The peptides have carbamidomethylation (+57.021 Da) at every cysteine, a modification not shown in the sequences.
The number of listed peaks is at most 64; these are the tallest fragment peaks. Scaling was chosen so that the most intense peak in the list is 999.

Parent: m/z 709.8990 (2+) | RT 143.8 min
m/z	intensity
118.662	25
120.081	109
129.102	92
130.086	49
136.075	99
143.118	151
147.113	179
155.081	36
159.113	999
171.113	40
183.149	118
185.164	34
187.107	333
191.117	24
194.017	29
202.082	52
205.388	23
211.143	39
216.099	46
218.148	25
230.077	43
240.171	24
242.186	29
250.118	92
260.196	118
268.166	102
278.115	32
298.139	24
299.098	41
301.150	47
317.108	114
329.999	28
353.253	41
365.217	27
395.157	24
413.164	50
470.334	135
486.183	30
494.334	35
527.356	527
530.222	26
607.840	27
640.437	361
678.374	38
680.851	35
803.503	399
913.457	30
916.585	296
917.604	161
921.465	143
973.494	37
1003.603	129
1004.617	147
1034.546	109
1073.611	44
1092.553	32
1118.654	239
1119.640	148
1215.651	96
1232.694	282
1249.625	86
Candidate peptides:
#1 SVNN[Deamidated]SLYLGPILK 0.99
Monoisotopic mass: 1417.7817 Da; Bonds covered: 9 of 12; From protein: Short-chain specific acyl-CoA dehydrogenase, mitochondrial (ACADS, P16219); Protein's organism: Homo sapiens; Observed mass: 1417.783 Da
Peak assignments:
118.662	25	?
120.081	109	?
129.102	92	y1-H2O
130.086	49	y1-NH3
136.075	99	imm. Y
143.118	151	int. LG-CO
147.113	179	y1
155.081	36	int. GP
159.113	999	a2
171.113	40	int. LG
183.149	118	int. PI-CO
185.164	34	?
187.107	333	b2
191.117	24	?
194.017	29	?
202.082	52	int. NN[Deamidated]-CO
205.388	23	?
211.143	39	int. PI
216.099	46	?
218.148	25	?
230.077	43	int. NN[Deamidated]
240.171	24	?
242.186	29	y2-H2O
250.118	92	?
260.196	118	y2
268.166	102	int. LGP
278.115	32	?
298.139	24	?
299.098	41	int. NN[Deamidated]S-H2O
301.150	47	b3
317.108	114	int. NN[Deamidated]S
329.999	28	?
353.253	41	?
365.217	27	?
395.157	24	?
413.164	50	?
470.334	135	y4
486.183	30	b5-NH3
494.334	35	?
527.356	527	y5
530.222	26	?
607.840	27	y11-H2O 2+
640.437	361	y6
678.374	38	?
680.851	35	?
803.503	399	y7
913.457	30	?
916.585	296	y8
917.604	161	?
921.465	143	?
973.494	37	?
1003.603	129	?
1004.617	147	?
1034.546	109	?
1073.611	44	?
1092.553	32	?
1118.654	239	y10
1119.640	148	?
1215.651	96	y11-NH3
1232.694	282	y11
1249.625	86	?

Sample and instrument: Sampled organism(s): Homo sapiens. The sample: method: Q Exactive, LC-MS/MS. How were the ions fragmented? By HCD.